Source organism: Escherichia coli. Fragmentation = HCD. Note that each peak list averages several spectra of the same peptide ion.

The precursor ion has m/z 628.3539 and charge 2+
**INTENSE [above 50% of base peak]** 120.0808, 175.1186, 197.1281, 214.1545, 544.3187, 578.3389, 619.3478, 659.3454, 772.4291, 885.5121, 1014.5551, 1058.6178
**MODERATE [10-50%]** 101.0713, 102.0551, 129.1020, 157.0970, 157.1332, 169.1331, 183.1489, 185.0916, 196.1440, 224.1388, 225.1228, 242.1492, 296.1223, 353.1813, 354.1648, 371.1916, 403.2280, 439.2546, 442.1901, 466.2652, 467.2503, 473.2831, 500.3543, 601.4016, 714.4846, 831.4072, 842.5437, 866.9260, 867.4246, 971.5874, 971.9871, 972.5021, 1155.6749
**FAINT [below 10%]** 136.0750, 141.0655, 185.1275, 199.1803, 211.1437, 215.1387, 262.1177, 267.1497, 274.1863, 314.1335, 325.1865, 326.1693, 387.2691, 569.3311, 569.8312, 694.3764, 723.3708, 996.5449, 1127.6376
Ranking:
#1 QLELLDANAIR 0.99
PTMs: none; Formula: C54H94N16O18; Explained intensity: 52%; Backbone bonds with an ion: 8 of 10; Taxon: Escherichia coli; Stretches of unproven order: N8-I10
Identified fragments:
659.3454  y6
619.3478  p-H2O 2+
772.4291  y7
1014.5551  y9
175.1186  y1
214.1545  a2
885.5121  y8
544.3187  y5
354.1648  b3-NH3
242.1492  b2
102.0551  imm E
224.1388  b2-H2O
225.1228  b2-NH3
371.1916  b3
353.1813  b3-H2O
157.1332  int(AI-CO)
466.2652  b4-H2O
101.0713  a1
467.2503  b4-NH3
473.2831  y4
996.5449  y9-H2O
185.1275  int(AI)
1127.6376  y10
694.3764  b6-H2O